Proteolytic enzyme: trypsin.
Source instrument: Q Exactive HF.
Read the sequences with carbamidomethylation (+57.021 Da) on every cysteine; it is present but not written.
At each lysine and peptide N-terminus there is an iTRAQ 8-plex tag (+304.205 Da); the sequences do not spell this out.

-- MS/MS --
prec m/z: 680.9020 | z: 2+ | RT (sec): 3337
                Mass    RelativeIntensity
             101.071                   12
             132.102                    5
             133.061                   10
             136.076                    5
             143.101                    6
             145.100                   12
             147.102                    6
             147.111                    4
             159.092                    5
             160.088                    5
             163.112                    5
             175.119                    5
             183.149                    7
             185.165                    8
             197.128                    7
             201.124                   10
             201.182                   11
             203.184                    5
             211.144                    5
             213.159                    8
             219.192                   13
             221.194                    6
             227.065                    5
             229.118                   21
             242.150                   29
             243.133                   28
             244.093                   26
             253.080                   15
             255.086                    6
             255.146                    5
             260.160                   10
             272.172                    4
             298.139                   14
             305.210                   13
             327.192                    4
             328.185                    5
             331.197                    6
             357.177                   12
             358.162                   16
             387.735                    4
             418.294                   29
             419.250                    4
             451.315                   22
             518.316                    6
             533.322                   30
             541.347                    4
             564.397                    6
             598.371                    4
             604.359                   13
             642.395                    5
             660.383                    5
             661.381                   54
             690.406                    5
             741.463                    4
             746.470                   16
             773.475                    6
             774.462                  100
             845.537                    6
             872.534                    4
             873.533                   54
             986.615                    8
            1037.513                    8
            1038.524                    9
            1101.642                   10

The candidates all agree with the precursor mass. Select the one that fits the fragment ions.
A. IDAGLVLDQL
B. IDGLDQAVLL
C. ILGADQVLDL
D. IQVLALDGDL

A, which is IDAGLVLDQL. The matched b and y ions number 10 for A, 3 for B, 3 for C and 2 for D.

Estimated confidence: 99%
Interpreted peaks: y1 = 132.102, y2 = 260.160, b1 = 418.294, b2 = 533.322, b3 = 604.359, b4 = 661.381, b5 = 774.462, b6 = 873.533, b7 = 986.615, b8 = 1101.642, y2-H2O = 242.150, y2-NH3 = 243.133, y3-H2O = 357.177, y3-NH3 = 358.162, a5 = 746.470, a6 = 845.537, internal LV-CO = 185.165, internal LD-CO = 201.124, internal LV = 213.159, internal LD = 229.118, internal DQ = 244.093, internal VLD = 328.185, Imm-Q = 101.071, whole tag = 305.210